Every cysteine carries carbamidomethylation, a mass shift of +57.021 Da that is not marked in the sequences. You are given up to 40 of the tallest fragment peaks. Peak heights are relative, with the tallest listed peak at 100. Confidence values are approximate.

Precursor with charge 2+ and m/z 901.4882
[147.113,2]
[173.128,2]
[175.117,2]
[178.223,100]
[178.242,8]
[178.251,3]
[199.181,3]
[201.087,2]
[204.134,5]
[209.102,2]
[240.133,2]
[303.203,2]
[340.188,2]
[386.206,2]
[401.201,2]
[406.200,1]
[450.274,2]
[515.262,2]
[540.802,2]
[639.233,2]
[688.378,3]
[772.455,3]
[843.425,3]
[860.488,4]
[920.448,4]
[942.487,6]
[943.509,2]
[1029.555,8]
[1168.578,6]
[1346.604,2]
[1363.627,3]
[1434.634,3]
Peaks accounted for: 147.113 y(1), 204.134 y(2), 240.133 b(3)-H2O, 303.203 y(3), 386.206 b(5), 450.274 y(4), 843.425 b(9), 860.488 y(8), 942.487 b(10), 1168.578 b(12)
Possible sequences:
1. VSAAGVKDDVPEIAFVGK - strong
Modified residues: none | Calculated mass: 1800.9622 Da | Mass error: -0.2 ppm | Backbone bonds with an ion: 8 of 17 | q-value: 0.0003 | Measured neutral mass: 1800.962 Da

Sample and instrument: The sample was sourced from Arabidopsis thaliana. Sample conditions: strain: Col-0; method: IP-MS, 140 min gradient, Orbitrap. The proteins underwent trypsin digestion. Fragmented using HCD.